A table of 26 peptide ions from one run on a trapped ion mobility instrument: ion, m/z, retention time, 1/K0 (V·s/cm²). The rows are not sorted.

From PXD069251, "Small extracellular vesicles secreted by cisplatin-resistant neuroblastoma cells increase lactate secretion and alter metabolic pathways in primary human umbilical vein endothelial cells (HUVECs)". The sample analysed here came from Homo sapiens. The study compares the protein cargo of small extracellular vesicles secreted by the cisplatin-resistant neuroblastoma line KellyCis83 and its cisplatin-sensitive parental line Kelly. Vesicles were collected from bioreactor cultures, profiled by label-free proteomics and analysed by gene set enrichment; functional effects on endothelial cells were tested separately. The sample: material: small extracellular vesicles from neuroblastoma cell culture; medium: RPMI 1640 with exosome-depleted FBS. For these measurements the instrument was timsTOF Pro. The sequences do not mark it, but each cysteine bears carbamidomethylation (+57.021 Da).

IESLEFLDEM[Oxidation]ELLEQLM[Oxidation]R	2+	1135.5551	55.7	1.219
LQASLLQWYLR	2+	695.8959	48.8	0.983
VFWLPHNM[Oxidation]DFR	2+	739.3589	34.3	1.013
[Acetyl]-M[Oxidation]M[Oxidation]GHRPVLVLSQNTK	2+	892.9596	19.5	1.101
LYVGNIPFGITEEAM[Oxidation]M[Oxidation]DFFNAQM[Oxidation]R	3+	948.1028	56.7	1.105
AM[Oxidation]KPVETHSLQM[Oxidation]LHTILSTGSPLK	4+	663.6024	31.3	0.893
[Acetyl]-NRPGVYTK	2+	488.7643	10.5	0.827
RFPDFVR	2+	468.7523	23.5	0.842
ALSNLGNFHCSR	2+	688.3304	18.4	0.986
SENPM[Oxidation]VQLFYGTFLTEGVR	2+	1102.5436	51.7	1.220
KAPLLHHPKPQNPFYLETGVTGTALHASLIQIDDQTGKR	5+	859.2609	36.5	1.086
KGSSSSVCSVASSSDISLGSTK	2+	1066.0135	22.0	1.172
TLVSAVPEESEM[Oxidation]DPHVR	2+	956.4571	22.7	1.198
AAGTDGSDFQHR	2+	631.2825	9.5	0.945
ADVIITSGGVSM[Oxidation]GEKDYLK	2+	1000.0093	28.0	1.278
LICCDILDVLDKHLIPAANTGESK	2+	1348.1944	50.0	1.376
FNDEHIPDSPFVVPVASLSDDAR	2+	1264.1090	45.1	1.301
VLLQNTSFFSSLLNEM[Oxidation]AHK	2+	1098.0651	47.7	1.357
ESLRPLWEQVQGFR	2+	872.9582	39.5	1.085
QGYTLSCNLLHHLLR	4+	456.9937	37.1	0.780
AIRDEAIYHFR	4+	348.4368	19.8	0.705
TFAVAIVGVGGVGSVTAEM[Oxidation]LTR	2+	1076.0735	47.8	1.397
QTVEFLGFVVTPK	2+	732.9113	48.5	1.080
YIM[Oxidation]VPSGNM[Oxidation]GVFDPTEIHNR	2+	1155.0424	33.1	1.221
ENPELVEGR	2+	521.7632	16.9	0.853
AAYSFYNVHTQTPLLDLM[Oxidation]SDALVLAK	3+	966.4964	51.6	1.038